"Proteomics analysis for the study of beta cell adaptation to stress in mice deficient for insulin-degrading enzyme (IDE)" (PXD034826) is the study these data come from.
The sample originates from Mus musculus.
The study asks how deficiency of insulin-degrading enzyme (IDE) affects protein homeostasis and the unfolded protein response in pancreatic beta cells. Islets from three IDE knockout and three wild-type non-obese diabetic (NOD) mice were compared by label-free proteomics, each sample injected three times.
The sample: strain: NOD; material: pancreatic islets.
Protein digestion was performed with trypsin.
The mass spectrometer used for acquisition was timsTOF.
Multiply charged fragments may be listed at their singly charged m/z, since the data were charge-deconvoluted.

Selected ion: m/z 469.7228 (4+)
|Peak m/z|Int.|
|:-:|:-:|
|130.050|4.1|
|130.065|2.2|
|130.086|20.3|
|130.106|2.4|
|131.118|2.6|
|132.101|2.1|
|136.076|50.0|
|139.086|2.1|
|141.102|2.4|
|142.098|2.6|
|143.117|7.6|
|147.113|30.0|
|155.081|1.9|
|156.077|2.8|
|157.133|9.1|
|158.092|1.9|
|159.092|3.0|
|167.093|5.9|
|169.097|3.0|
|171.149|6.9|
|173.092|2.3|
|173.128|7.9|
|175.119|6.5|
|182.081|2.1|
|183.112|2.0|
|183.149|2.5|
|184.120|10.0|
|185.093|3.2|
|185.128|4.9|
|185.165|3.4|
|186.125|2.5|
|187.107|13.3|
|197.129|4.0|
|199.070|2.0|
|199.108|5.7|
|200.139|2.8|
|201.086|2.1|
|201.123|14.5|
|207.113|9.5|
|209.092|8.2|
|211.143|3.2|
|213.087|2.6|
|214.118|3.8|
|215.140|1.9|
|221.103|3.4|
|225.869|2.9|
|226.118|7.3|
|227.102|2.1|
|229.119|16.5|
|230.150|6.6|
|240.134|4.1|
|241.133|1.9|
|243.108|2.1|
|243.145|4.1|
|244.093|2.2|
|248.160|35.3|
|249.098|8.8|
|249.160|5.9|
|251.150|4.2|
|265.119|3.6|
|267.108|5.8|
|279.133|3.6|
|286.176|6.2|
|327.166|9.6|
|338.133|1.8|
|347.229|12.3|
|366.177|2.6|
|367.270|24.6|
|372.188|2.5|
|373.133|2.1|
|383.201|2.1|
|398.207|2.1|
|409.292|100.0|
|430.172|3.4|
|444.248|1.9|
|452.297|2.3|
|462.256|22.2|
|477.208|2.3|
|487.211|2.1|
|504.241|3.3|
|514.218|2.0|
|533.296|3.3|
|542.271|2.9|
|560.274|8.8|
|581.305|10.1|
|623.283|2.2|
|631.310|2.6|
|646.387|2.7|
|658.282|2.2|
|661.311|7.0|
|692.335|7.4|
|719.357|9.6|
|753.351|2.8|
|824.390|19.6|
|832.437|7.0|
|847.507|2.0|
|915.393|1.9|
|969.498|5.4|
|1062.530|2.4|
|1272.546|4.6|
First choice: NKEDQYEHLDAADVTK
Estimated confidence: 0.99
Formula: C79H122N22O31
Precursor mass error: -1.4 ppm
Cleavages seen: 13 of 15
Protein: Heat shock 70 kDa protein 4 (Hspa4, Q61316)
Measured neutral mass: 1874.862 Da
Fragment ions:
130.086	y1-17
136.076	imm Y
147.113	y1
226.118	b2-17
230.150	y2-18
243.145	b2
248.160	y2
347.229	y3
366.177	int(HLD)
372.188	b3
373.133	int(EDQ)
430.172	int(YEH)
444.248	y4-18
462.256	y4
487.211	b4
533.296	y5
631.310	y11^2
719.357	y7
832.437	y8
969.498	y9
1272.546	b10